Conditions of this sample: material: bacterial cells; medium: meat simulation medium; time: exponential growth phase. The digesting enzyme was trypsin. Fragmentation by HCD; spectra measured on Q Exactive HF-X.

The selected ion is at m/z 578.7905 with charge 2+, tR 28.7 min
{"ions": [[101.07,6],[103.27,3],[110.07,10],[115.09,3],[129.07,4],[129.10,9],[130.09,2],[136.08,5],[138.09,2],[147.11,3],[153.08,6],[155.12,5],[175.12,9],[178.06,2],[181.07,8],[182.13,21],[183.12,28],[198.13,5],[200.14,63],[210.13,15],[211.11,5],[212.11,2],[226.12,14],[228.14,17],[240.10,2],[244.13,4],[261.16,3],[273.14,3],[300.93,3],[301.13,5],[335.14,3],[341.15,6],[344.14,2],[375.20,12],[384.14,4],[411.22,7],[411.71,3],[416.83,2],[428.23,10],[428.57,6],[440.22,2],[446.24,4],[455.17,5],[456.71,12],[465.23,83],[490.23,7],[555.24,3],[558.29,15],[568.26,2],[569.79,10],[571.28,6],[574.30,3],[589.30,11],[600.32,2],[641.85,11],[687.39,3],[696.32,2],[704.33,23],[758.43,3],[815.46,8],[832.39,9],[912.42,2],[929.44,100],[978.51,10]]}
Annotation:
101.07 → a1
175.12 → y1
198.13 → int(PQ-28)
200.14 → a2
210.13 → b2-18
211.11 → b2-17
226.12 → int(PQ)
228.14 → b2
341.15 → int(PQD)
375.20 → y3
440.22 → int(VPQD)
456.71 → y8-17^2+
465.23 → y8^2+
490.23 → y4
569.79 → precursor-18^2+
589.30 → y5
704.33 → y6
832.39 → y7
912.42 → y8-17
929.44 → y8
Likeliest peptide: QVPQDVDAER
Conf.: 99%
Molecular formula: C47H77N15O19
Theoretical neutral mass: 1155.5520 Da
Explained intensity: 62%
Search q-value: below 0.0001
Measured neutral mass: 1155.566 Da
Order taken from the database: Q1-V2, A8-E9